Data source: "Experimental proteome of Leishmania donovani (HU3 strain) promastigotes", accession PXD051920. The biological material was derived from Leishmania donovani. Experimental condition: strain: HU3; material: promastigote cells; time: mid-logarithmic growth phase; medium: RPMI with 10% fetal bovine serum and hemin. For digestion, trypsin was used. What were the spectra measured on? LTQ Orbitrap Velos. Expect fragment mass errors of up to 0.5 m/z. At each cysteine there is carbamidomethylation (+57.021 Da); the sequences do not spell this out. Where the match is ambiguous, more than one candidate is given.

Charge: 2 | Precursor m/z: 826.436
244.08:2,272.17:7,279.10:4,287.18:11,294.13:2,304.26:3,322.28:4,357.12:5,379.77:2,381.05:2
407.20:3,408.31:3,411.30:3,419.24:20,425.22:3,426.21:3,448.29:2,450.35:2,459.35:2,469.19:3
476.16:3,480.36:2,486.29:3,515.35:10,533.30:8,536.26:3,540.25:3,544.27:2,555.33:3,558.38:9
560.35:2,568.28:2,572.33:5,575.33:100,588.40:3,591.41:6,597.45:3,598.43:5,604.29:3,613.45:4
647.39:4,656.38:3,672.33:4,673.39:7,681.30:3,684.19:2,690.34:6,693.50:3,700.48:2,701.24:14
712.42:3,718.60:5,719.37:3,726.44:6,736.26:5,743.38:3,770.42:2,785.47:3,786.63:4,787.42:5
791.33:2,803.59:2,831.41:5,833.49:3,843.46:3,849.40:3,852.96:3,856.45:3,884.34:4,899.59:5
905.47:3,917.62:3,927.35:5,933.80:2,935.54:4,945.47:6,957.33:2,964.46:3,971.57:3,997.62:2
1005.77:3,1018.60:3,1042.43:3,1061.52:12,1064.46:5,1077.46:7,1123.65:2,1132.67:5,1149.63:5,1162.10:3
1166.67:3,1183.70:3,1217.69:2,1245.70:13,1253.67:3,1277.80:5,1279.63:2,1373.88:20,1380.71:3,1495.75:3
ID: NELESYILDFRPR
Chance of being right: 0.99
Theoretical neutral mass: 1650.8366 Da
Matched intensity: 36%
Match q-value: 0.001
Measured neutral mass: 1650.857 Da
Order not fixed by the main ion series: N1-E2, S5-Y6, F10-R11, P12-R13
Interpreted peaks: [(272.17, "y2"), (575.33, "y4"), (690.34, "y5"), (1166.67, "y9"), (244.08, "b2"), (357.12, "b3"), (486.29, "b4"), (736.26, "b6"), (849.40, "b7"), (1077.46, "b9"), (1380.71, "b11"), (558.38, "y4-NH3"), (672.33, "y5-H2O"), (785.47, "y6-H2O"), (1061.52, "y8-H2O"), (1149.63, "y9-NH3"), (469.19, "b4-NH3"), (555.33, "b5-H2O"), (831.41, "b7-H2O"), (945.47, "b8-NH3")]